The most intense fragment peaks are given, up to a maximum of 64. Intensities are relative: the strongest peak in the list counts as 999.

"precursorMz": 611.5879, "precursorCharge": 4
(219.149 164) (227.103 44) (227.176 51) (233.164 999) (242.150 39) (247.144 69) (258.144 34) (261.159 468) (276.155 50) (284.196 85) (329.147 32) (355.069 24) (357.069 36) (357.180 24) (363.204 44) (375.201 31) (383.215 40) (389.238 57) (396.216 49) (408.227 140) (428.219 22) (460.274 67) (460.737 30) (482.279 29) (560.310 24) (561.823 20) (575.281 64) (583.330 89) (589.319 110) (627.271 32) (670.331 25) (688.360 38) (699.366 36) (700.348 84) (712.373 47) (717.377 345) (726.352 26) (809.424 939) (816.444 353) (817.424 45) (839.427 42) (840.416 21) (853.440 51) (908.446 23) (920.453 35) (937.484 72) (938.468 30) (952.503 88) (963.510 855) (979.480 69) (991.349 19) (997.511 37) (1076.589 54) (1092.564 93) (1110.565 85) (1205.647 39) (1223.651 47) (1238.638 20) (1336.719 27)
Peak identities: [(383.215, "y3"), (482.279, "y4"), (583.330, "y5"), (712.373, "y6"), (809.424, "y7"), (937.484, "y8"), (284.196, "b3"), (396.216, "y7-H2O(2+)"), (920.453, "y8-NH3"), (460.737, "y8-NH3(2+)")]
Ranked matches: {"AVIITDSSHVVLSAIQPETVAHR": "fairly confident, 90%"}
Modifications: none
Molecular formula: C107H179N31O34
Monoisotopic mass: 2442.3231 Da
Cleavages seen: 7 of 22
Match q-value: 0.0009
Neutral mass: 2442.322 Da
Residues the ladder does not order: A1-I3, I4-I15, A21-R23

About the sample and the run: The study covers Synechococcus sp. and Picosynechococcus sp. PCC 7002. The sample: strain: PCC 7002; material: cells; medium: A+ medium, 37 °C, continuous light; treatment: biotin-phenol 2.5 mM 30 min then H2O2 10 mM 1 min (APEX2 labelling); extract: streptavidin enrichment of biotinylated proteins, on-bead trypsin digest. The proteins underwent trypsin digestion. The peptides were measured on Q Exactive HF-X. Where isotope peaks gave a fragment's charge, it was converted to its singly charged m/z.